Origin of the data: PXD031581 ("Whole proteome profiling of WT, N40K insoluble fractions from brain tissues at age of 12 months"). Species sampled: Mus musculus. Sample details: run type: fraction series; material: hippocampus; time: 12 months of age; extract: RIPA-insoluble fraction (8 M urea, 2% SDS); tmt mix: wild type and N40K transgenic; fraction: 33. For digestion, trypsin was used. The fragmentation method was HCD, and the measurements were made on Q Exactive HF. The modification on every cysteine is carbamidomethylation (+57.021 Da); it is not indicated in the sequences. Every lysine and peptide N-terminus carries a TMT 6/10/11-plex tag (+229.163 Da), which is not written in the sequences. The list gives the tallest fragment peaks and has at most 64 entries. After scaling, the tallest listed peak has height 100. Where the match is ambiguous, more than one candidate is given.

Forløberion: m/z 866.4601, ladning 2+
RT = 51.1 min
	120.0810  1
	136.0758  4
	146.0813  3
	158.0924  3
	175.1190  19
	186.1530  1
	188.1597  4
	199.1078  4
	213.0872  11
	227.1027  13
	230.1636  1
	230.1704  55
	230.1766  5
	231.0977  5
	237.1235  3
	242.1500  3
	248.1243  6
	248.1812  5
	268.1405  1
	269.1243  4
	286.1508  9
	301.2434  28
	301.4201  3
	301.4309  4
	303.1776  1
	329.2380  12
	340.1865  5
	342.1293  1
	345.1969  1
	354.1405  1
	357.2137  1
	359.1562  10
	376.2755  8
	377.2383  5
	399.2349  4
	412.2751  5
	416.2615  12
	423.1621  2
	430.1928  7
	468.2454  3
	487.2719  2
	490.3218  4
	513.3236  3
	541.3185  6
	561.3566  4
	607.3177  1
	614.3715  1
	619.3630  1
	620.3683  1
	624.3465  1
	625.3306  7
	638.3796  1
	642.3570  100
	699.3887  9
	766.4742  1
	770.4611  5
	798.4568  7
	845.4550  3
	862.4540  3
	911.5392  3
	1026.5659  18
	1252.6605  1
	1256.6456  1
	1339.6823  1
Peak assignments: {"y1 +R": 175.1190, "y2 +Q": 303.1776, "y3 +I": 416.2615, "y5 +PE": 642.3570, "y9": 1026.5659, "y11 +ET": 1256.6456, "b1 +V": 329.2380, "b6": 862.4540, "y1-NH3": 158.0924, "y2-NH3": 286.1508, "y3-NH3": 399.2349, "y5-H2O": 624.3465, "y5-NH3": 625.3306, "y12-CH4SO": 1339.6823, "b2-CH4SO": 412.2751, "b3-CH4SO": 541.3185, "b5-CH4SO": 699.3887, "b6-CH4SO": 798.4568, "b7-CH4SO": 911.5392, "b10-CH4SO": 1252.6605, "a1": 301.2434, "internal PE-CO": 199.1078, "internal DP": 213.0872, "internal PE": 227.1027, "internal ET": 231.0977, "internal IQ": 242.1500, "internal PEI": 340.1865, "internal DPE": 342.1293, "internal PEIQ": 468.2454, "whole tag": 230.1704}
Proposed sequence: VM[Oxidation]ETGVIDPEIQR
Reliability: near certain
Competing matches: none
Elemental formula: C71[13C]4H127N18[15N]O25S; Mass error: -1.1 ppm; Explained intensity: 76%; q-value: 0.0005; Protein: Contactin-associated protein 1 (Cntnap1, O54991); Location: 1189-1201; Residues the ladder does not order: E3-T4, G5-V6, I7-D8, P9-E10